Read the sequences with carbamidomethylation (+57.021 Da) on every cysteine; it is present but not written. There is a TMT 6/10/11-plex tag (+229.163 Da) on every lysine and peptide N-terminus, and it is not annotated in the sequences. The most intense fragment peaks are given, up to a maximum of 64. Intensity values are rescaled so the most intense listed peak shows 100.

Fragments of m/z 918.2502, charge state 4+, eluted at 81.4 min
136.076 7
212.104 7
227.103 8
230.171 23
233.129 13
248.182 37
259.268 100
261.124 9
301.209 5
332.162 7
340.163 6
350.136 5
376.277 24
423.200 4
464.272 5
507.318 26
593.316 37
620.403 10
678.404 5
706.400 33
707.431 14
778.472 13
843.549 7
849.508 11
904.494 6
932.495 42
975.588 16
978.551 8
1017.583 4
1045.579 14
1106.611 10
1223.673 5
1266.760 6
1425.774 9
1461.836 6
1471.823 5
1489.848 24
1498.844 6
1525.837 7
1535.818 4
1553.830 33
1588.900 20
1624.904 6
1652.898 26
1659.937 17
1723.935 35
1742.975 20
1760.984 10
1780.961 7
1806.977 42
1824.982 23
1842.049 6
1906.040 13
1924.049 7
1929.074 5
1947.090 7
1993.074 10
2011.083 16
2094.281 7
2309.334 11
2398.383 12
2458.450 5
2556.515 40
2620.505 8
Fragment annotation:
mz,ion
376.28,y1 +K
507.32,y2 +M
620.40,y3 +L
707.43,y4 +S
778.47,y5 +A
849.51,y6 +A
978.55,y7 +E
1106.61,y8 +Q
975.59,b5
1223.67,b7 +TM[+15.9949]
1425.77,b9 +TT
1553.83,b10 +Q
1652.90,b11 +V
1723.94,b12 +A
1824.98,b13 +T
1924.05,b14 +V
2011.08,b15 +S
1535.82,b10-H2O
1588.90,b11-CH4SO
1659.94,b12-CH4SO
1760.98,b13-CH4SO
1806.98,b13-H2O
1906.04,b14-H2O
1947.09,b15-CH4SO
1993.07,b15-H2O
1525.84,a10
1624.90,a11
340.16,internal PNQ
350.14,internal TM[+15.9949]T
230.17,whole tag
Assignment: SSVKDTM[+15.9949]TTQVATVSPNQTIQEAASLMK 99%
Molecular formula: C147[13C]12H272N37[15N]3O53S2; Backbone bonds with an ion: 17 of 27; Protein's organism: Bacillus subtilis

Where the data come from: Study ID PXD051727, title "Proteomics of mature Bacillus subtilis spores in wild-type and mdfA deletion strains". The origin of the sample is Bacillus subtilis PY79. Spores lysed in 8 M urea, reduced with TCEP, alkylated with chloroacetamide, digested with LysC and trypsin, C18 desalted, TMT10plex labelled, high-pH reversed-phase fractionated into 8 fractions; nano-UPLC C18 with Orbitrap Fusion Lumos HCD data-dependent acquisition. Sample details: strain: PY79; material: mature spores; extract: high pH reversed-phase peptide fraction; fraction: 6. Digested with trypsin.